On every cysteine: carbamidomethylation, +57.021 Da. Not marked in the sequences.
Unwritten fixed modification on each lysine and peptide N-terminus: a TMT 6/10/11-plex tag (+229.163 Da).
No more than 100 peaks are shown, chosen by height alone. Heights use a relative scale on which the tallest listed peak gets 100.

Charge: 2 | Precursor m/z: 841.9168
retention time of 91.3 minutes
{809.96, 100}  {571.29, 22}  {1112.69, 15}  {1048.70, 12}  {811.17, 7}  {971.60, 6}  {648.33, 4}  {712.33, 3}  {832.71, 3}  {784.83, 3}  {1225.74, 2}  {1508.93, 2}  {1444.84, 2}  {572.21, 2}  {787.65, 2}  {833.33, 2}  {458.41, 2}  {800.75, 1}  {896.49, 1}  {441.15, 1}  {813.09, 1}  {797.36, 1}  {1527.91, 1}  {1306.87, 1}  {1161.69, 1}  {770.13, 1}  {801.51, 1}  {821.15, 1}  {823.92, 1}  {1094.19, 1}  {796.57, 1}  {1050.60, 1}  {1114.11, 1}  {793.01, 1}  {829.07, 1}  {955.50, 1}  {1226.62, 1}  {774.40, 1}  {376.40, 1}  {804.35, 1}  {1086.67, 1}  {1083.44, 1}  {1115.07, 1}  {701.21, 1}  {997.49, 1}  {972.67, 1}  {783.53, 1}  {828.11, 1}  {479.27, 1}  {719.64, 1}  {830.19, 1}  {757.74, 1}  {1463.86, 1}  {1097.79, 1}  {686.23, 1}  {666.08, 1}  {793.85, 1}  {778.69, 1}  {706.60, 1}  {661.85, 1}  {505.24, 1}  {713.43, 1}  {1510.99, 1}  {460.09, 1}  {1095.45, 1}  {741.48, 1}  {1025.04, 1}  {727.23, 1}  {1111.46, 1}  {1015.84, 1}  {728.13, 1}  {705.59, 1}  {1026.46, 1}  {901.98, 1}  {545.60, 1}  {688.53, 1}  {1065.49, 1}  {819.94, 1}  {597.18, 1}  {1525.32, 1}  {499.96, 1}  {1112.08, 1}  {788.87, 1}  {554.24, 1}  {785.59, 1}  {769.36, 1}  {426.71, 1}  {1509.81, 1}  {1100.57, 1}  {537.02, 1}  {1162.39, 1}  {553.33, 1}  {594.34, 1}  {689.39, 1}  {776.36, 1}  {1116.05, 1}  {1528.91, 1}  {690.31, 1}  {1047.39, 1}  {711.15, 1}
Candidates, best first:
  M(+15.99)GYDAITDIPADR | high
Molecular formula: C69[13C]4H116N17[15N]O25S; Backbone bonds with an ion: 4 of 12; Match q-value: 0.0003; Source protein: Highly reducing polyketide synthase sdnO (PAPYR_8743, A0ABQ8UFG9); Measured neutral mass: 1681.819 Da; Order not fixed by the main ion series: M1-D4, A5-D8, P10-D12
Ions assigned: 571.29 is y5, 572.21 is y5 13C, 712.33 is b4, 713.43 is b4 13C, 971.60 is y9, 972.67 is y9 13C, 1112.69 is b8, 1225.74 is b9, 1226.62 is b9 13C, 1508.93 is b12, 1509.81 is b12 13C

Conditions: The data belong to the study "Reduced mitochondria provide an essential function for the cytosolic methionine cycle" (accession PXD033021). The origin of the sample is Paratrimastix pyriformis. Sample details: material: cells; tmt channels: differential centrifugation subcellular fractions (LOPIT). The protein sample was treated with trypsin for digestion. How were the spectra acquired? On Orbitrap Fusion, using CID. Fragment m/z values are accurate only to about 0.5.